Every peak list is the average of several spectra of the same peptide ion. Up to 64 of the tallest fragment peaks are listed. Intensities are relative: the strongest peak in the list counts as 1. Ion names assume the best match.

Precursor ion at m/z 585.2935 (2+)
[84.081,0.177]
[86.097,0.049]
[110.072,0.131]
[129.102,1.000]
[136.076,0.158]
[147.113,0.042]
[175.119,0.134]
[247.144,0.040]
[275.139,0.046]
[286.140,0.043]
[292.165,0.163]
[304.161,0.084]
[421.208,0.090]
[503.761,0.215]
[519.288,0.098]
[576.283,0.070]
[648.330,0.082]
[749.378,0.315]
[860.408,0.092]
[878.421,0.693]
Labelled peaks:
- y1, 175.119
- y5, 519.288
- y6, 648.330
- y7, 749.378
- y8, 878.421
- y9++, 503.761
- b2, 292.165
- b3, 421.208
- y8-H2O, 860.408
- b2-NH3, 275.139
- parent-H2O++, 576.283
- imm(K-NH3), 84.081
- imm(Y), 136.076
Sequences that fit:
1. YKETESSAVR (high, 99%)
Modifications: none
Backbone bonds with an ion: 6 of 9
From protein: UvrABC system protein A (uvrA, P0A698)
Protein's organism: Escherichia coli

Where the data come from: Species: Escherichia coli. Peptides were fragmented with HCD.